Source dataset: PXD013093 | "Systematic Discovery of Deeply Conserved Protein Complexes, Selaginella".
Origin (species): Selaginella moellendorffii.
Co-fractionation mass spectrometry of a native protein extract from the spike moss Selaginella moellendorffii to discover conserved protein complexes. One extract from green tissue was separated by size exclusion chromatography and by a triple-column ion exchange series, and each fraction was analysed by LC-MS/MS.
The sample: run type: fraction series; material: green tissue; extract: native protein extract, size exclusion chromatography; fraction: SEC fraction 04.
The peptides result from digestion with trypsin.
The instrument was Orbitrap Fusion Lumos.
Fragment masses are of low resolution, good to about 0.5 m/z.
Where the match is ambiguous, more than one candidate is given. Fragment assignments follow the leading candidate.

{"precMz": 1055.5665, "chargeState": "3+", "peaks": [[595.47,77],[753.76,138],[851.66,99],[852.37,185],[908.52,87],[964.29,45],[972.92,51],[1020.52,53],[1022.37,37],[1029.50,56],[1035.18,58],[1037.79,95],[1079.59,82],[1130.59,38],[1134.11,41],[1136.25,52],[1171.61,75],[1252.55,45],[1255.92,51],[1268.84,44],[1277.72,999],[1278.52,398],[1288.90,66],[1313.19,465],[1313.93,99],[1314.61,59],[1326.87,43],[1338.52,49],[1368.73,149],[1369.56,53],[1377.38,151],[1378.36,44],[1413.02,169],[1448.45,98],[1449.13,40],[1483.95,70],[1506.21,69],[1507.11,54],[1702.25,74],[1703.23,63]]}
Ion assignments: y9 (1020.52); y13^2+ (753.76); y15^2+ +PV (851.66); y17^2+ +EI (972.92); y18^2+ +V (1022.37); y24^2+ (1313.19)
Interpretation: QAAAAQAPDAINVEIPVPFQLHLLQEGPAR (0.90)
Chemical formula: C142H226N40O42
Theoretical neutral mass: 3163.6778 Da
Bond coverage: 6 of 29
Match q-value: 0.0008
Protein: Pyruvate dehydrogenase E1 component subunit alpha (SELMODRAFT_96403, D8RLY8)
Organism: Selaginella moellendorffii
Residues whose order the peaks leave open: Q1-Q6, A7-N12, E14-I15, P16-V17, P18-L21, H22-R30